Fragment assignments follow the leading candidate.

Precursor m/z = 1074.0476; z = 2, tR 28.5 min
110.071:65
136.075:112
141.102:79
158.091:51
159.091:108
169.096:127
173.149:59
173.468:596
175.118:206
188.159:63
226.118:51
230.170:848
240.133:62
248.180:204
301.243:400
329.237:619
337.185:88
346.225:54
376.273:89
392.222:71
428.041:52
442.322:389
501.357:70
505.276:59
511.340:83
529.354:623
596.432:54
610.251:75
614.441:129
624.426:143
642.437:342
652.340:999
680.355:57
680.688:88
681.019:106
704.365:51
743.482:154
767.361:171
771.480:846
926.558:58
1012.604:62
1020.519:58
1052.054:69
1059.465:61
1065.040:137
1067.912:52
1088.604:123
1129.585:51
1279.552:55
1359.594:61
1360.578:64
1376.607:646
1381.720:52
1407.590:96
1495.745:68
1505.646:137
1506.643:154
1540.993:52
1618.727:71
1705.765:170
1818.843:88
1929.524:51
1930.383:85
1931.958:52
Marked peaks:
* 175.118 = y1 +R
* 652.340 = y6
* 767.361 = y7 +D
* 1059.465 = y9 +YE
* 1279.552 = y11 +GY
* 1376.607 = y12 +P
* 1505.646 = y13 +E
* 1618.727 = y14 +I
* 1705.765 = y15 +S
* 1818.843 = y16 +L
* 329.237 = b1 +[TMT6plex]-V
* 442.322 = b2 +L
* 529.354 = b3 +S
* 642.437 = b4 +I
* 771.480 = b5 +E
* 1088.604 = b8 +PGY
* 1495.745 = b11 +YED
* 158.091 = y1-NH3
* 1359.594 = y12-NH3
* 511.340 = b3-H2O
* 624.426 = b4-H2O
* 301.243 = a1
* 501.357 = a3
* 614.441 = a4
* 743.482 = a5
* 1065.040 = p-H2O 2+
* 610.251 = internal-PGYYE
* 136.075 = imm Y
* 230.170 = whole tag
* 1506.643 = y13 13C
Proposed sequence: [TMT6plex]-VLSIEPGYYEDGSYGIR (prob. 99%)
Modified residues: a TMT 6/10/11-plex tag on the N-terminus
Elemental formula: C95[13C]4H148N21[15N]O31
Precursor error: +1.0 ppm
Backbone bonds with an ion: 10 of 16
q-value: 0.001
Measured neutral mass: 2146.081 Da

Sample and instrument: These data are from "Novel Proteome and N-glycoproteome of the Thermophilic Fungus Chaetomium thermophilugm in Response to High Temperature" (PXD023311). This sample is of Thermochaetoides thermophila origin. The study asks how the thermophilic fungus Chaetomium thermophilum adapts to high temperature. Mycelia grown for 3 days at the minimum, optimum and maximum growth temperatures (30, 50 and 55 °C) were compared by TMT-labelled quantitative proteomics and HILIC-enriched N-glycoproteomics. Recorded for this sample: strain: CGMCC 3.17990; material: mycelium; medium: CCM medium; time: 3 days growth; temperature: 30, 50 and 55 °C mixed in one TMT set; fraction: 15. Cleaved with trypsin. The peptide ions were fragmented by HCD; the mass spectrometer was Q Exactive Plus.